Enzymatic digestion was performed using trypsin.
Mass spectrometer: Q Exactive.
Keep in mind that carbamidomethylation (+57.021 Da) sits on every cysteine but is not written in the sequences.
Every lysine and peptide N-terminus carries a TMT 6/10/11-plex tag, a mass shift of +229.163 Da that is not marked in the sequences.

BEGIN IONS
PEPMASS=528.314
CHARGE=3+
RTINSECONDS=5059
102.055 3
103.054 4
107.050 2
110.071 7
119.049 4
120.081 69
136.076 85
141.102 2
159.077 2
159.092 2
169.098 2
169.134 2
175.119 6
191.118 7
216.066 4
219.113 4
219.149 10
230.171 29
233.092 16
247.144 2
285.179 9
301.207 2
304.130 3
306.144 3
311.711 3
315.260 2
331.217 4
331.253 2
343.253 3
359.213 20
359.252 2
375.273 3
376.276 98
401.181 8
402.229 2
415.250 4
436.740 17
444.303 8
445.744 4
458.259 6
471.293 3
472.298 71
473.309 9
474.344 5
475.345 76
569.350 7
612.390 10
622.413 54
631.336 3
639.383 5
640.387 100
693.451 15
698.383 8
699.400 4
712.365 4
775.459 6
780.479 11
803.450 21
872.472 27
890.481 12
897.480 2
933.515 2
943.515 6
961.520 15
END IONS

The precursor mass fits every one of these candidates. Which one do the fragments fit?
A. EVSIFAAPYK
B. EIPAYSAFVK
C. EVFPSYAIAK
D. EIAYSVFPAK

Answer: B

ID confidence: very strong
Labelled peaks:
102.055: immonium E
120.081: immonium F
136.076: immonium Y
141.102: internal PA-28
159.077: internal SA
169.098: internal PA
191.118: internal AF-28
219.113: internal AF
219.149: internal FV-28
230.171: whole tag
247.144: internal FV
306.144: internal SAF
311.711: y3^2
331.217: a1
359.213: b1
359.252: y1-17
376.276: y1
444.303: a2
472.298: b2
475.345: y2
569.350: b3
612.390: a4
622.413: y3
640.387: b4
693.451: y4
775.459: a5
780.479: y5
803.450: b5
872.472: b6-18
890.481: b6
943.515: b7-18
961.520: b7